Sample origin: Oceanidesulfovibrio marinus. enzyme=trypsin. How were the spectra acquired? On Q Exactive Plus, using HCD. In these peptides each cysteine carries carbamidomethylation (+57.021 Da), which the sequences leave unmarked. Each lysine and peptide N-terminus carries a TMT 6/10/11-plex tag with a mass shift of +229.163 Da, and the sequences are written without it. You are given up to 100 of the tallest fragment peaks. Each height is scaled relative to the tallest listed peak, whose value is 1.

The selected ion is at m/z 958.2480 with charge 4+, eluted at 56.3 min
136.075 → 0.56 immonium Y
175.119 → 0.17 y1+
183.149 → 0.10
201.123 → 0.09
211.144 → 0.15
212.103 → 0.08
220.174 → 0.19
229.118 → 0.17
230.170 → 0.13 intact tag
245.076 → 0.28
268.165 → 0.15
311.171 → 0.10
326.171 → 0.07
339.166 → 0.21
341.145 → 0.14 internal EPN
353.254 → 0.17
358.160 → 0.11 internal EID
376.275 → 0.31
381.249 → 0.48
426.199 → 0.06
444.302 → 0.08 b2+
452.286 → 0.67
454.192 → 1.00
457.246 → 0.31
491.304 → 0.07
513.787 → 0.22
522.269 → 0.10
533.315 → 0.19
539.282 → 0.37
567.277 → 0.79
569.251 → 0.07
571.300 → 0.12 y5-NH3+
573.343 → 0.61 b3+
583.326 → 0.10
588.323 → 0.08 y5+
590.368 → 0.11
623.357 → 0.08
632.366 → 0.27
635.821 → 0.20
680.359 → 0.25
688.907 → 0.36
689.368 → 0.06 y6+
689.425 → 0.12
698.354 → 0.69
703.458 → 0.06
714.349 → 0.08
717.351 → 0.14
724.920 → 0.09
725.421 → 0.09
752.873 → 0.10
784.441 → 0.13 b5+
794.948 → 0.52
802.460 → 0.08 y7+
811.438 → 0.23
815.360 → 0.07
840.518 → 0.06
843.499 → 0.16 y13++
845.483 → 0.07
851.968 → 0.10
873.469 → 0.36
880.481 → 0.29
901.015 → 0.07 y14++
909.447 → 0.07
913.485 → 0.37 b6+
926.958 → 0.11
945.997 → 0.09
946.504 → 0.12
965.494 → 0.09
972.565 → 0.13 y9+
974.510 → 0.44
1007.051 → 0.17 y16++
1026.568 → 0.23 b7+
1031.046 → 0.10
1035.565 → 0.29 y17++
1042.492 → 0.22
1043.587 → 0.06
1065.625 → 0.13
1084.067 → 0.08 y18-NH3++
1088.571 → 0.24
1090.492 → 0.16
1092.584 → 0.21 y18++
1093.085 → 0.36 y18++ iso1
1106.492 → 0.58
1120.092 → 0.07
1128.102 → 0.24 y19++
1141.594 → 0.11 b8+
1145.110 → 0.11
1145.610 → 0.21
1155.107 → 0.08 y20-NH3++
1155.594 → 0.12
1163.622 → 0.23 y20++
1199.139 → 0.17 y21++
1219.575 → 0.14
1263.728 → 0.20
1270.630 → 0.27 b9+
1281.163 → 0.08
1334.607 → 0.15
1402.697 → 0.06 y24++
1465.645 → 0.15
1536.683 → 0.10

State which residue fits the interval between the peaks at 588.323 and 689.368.
The peaks are 101.045 apart, matching threonine (T) with residue mass 101.048.

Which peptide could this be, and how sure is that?
TLEPNEIDEYAAANGPDDKDLQGLLTGGWIR - 0.99